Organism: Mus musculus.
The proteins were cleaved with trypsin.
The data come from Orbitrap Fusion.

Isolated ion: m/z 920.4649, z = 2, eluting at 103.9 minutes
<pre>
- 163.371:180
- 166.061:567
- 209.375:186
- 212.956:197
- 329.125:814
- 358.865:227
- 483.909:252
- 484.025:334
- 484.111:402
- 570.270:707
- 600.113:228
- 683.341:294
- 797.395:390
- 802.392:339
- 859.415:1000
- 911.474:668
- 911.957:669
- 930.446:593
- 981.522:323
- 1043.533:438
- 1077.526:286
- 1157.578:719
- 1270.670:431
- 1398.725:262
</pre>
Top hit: [+27.9949]-HYLQLNLAGPAEQETK [strong, 90%]
Mods: formylation on the N-terminus
Theoretical neutral mass: 1838.9163 Da
Error: -0.6 ppm
Share of listed intensity explained: 78%
Bond coverage: 9 of 15
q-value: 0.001
Organism: Mus musculus
Residues the ladder does not order: P10-K16
Fragment ions: y8 859.415; b2 329.125; y11 1157.578; b4 570.270; precursor-NH3(2+) 911.957; precursor-H2O(2+) 911.474; y9 930.446; b1 166.061; y10 1043.533; y12 1270.670; b6 797.395; y7 802.392; b8 981.522; b5 683.341; y13 1398.725